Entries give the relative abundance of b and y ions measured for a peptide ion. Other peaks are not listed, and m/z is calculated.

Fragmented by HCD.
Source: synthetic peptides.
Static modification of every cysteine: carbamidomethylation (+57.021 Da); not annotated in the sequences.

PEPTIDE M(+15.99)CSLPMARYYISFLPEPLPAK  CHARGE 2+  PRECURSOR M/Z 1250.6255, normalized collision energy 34
147.113;14 "y1"
218.150;12 "y2"
308.073;8 "b2"
315.203;100 "y3"
395.105;4 "b3"
428.287;3 "y4"
508.189;3 "b4"
525.340;29 "y5"
701.819;3 "b11++"
751.435;17 "y7"
864.519;3 "y8"
997.034;3 "y17++"
1098.619;2 "y10"
1402.632;2 "b11"
1636.732;3 "b13"
1749.816;7 "b14"
1975.911;2 "b16"

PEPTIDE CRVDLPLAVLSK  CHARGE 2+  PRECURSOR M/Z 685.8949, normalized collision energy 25
147.113;24 "y1"
234.145;67 "y2"
317.139;4 "b2"
347.229;50 "y3"
371.189;4 "b6++"
427.731;12 "b7++"
446.297;15 "y4"
463.250;74 "b8++"
512.784;64 "b9++"
517.334;10 "y5"
531.234;34 "b4"
569.326;24 "b10++"
612.842;16 "b11++"
644.318;18 "b5"
727.471;10 "y7"
840.555;34 "y8"
854.455;16 "b7"
925.492;60 "b8"
955.582;3 "y9"
1024.561;100 "b9"
1137.645;70 "b10"
1224.677;32 "b11"

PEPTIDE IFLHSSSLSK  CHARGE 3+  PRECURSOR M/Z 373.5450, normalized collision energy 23
147.113;5 "y1"
234.145;4 "y2"
256.155;2 "b4++"
261.160;7 "b2"
299.671;1 "b5++"
347.229;1 "y3"
429.738;34 "y8++"
434.261;3 "y4"
503.272;100 "y9++"
511.303;1 "b4"
521.293;4 "y5"
598.335;1 "b5"
608.325;18 "y6"
745.384;12 "y7"
772.399;2 "b7"
858.468;1 "y8"

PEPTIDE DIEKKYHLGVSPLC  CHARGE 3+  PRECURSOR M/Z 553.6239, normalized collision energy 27
179.048;100 "y1"
229.118;4 "b2"
292.133;3 "y2"
358.161;1 "b3"
389.185;4 "y3"
457.740;1 "b7++"
476.217;1 "y4"
486.256;1 "b4"
514.282;1 "b8++"
542.793;1 "b9++"
592.327;6 "b10++"
614.351;1 "b5"
635.843;39 "b11++"
651.355;1 "y11++"
684.370;11 "b12++"
740.912;87 "b13++"
777.414;1 "b6"
914.473;1 "b7"
1027.557;1 "b8"
1183.647;1 "b10"
1270.679;1 "b11"

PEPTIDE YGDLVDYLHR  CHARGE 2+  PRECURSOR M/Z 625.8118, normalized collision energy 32
175.119;21 "y1"
221.092;15 "b2"
312.178;16 "y2"
336.119;100 "b3"
352.180;1 "y5++"
401.714;5 "y6++"
425.262;12 "y3"
449.203;10 "b4"
458.256;5 "y7++"
515.769;4 "y8++"
544.280;7 "y9++"
548.271;2 "b5"
588.325;36 "y4"
663.298;1 "b6"
703.352;63 "y5"
802.421;42 "y6"
826.362;1 "b7"
915.505;12 "y7"
939.446;1 "b8"
1030.532;10 "y8"
1076.505;1 "b9"
1087.553;15 "y9"

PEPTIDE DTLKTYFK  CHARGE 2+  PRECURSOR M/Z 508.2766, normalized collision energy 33
147.113;100 "y1"
217.082;56 "b2"
294.181;53 "y2"
330.166;4 "b3"
343.697;7 "y5++"
400.239;31 "y6++"
450.763;51 "y7++"
457.245;20 "y3"
458.261;9 "b4"
558.292;62 "y4"
559.309;28 "b5"
686.387;66 "y5"
722.372;13 "b6"
799.471;40 "y6"
869.440;6 "b7"
900.519;2 "y7"

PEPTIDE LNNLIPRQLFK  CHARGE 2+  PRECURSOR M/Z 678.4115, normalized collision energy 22
147.113;17 "y1"
228.134;11 "b2"
294.181;21 "y2"
342.177;15 "b3"
455.261;39 "b4"
475.283;4 "b8++"
564.848;15 "y9++"
568.345;26 "b5"
621.870;11 "y10++"
788.478;100 "y6"
901.562;24 "y7"
1062.642;13 "b9"
1209.710;19 "b10"

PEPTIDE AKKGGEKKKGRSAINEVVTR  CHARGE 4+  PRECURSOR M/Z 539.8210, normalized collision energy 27
175.119;1 "y1"
200.139;13 "b2"
237.655;1 "y4++"
276.167;2 "y2"
328.234;2 "b3"
350.211;2 "b7++"
359.198;1 "y6++"
375.235;10 "y3"
414.259;6 "b8++"
442.937;1 "b13+++"
443.925;1 "y12+++"
474.303;5 "y4"
478.306;2 "b9++"
480.632;2 "b14+++"
486.623;7 "y13+++"
518.646;4 "b15+++"
529.321;25 "y14+++"
561.660;11 "b16+++"
571.320;7 "b6"
591.343;2 "y16+++"
594.683;6 "b17+++"
601.336;6 "y11++"
603.346;2 "y5"
610.350;40 "y17+++"
627.706;2 "b18+++"
628.383;1 "b12++"
653.048;100 "y18+++"
665.383;12 "y12++"
695.747;2 "y19+++"
699.415;2 "b7"
717.389;2 "y6"
720.444;2 "b14++"
729.431;3 "y13++"
777.465;1 "b15++"
841.987;3 "b16++"
915.021;1 "y17++"

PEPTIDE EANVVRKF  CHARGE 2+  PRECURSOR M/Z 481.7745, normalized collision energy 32
166.086;12 "y1"
201.087;16 "b2"
275.179;1 "y4++"
294.181;8 "y2"
315.130;21 "b3"
324.713;9 "y5++"
381.735;23 "y6++"
399.235;19 "b7++"
414.198;4 "b4"
417.253;23 "y7++"
450.282;31 "y3"
513.267;1 "b5"
549.351;100 "y4"
648.419;40 "y5"
669.368;3 "b6"
762.462;56 "y6"
797.463;6 "b7"
833.499;7 "y7"

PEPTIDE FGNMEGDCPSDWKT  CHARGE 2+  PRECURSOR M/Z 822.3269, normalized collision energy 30
120.066;1 "y1"
205.097;23 "b2"
248.160;39 "y2"
319.140;100 "b3"
434.240;32 "y3"
450.181;9 "b4"
549.267;9 "y4"
579.223;9 "b5"
597.740;1 "y10++"
636.299;5 "y5"
663.260;3 "y11++"
720.282;2 "y12++"
733.352;48 "y6"
751.272;7 "b7"
893.382;27 "y7"
911.302;5 "b8"
1008.409;8 "y8"
1065.431;61 "y9"
1095.387;1 "b10"
1194.473;42 "y10"
1210.414;6 "b11"
1325.514;15 "y11"
1396.493;2 "b12"
1439.557;3 "y12"
1496.578;4 "y13"

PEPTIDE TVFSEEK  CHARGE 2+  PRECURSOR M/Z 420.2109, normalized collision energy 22
147.113;1 "y1"
201.123;35 "b2"
276.155;3 "y2"
320.153;2 "y5++"
348.192;1 "b3"
369.687;2 "y6++"
405.198;1 "y3"
492.230;6 "y4"
639.298;100 "y5"
738.367;2 "y6"